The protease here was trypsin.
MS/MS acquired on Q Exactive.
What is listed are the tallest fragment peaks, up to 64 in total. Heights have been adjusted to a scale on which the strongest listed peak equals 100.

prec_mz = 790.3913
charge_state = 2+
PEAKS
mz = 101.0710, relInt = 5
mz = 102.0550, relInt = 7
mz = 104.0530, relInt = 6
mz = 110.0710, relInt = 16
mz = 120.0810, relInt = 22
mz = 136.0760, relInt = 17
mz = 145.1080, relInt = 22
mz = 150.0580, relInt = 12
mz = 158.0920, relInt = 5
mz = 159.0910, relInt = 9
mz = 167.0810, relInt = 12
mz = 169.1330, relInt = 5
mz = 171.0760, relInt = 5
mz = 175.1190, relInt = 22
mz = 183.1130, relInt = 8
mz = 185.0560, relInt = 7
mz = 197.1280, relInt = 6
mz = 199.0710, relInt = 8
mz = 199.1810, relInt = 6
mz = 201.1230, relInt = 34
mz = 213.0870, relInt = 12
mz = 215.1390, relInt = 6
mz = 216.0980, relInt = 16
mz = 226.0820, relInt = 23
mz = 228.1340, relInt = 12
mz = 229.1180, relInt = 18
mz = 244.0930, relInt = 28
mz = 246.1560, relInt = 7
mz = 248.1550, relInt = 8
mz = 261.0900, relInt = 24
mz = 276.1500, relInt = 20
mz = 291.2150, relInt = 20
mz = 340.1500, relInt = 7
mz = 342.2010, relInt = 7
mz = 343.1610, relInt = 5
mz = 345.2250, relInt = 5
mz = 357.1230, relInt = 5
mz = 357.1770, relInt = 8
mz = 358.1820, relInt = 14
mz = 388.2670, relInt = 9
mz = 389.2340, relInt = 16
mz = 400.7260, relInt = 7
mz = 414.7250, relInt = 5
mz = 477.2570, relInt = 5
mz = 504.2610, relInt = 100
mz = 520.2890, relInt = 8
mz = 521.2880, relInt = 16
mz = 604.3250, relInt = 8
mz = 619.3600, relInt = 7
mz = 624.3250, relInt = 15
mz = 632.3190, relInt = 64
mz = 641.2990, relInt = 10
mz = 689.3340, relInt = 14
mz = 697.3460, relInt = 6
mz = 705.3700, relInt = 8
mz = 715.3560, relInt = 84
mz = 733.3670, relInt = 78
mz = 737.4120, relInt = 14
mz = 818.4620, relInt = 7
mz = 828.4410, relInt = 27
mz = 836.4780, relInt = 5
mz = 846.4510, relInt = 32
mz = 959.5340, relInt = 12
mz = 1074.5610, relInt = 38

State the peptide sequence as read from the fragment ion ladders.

Converting the precursor at m/z 790.3913 (2+) to neutral mass gives 1578.768 Da.

b ladder from the N-terminus, baseline proton = 1.007:
b1 276.1500: +275.1427 = M with the terminal +144.10
b2 389.2340: +113.0840 = L/I
b3 504.2610: +115.0270 = D
b4 632.3190: +128.0580 = Q
b5 733.3670: +101.0480 = T
b6 846.4510: +113.0840 = L/I
b7 959.5340: +113.0830 = L/I
b8 1074.5610: +115.0270 = D
Delta (MH+ - H2O - last b): 487.20 = a gap, left open

So far the sequence reads (+144.10)-MLDQTLLD{487.20}, with masses in place of the unread parts. Mass does not tell L from I, so L stands for either.

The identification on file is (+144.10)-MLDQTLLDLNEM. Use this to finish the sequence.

LNEM weighs 487.210, for the gap of 487.20.
Its calculated mass is 1578.776 Da, and the precursor gives 1578.768.

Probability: 0.99
Peaks accounted for:
101.0710	immonium Q
102.0550	immonium E
104.0530	immonium M
145.1080	intact tag
150.0580	y1
197.1280	int. TL-H2O
201.1230	int. LD-CO
215.1390	int. TL
216.0980	int. DQ-CO
228.1340	int. LN
229.1180	int. LD
244.0930	int. DQ
248.1550	a1
261.0900	y2-H2O
276.1500	b1
342.2010	int. LLD
343.1610	int. DLN
357.1770	int. LDQ
389.2340	b2
504.2610	b3
604.3250	a4
632.3190	b4
705.3700	a5
715.3560	b5-H2O
733.3670	b5
818.4620	a6
828.4410	b6-H2O
846.4510	b6
959.5340	b7
1074.5610	b8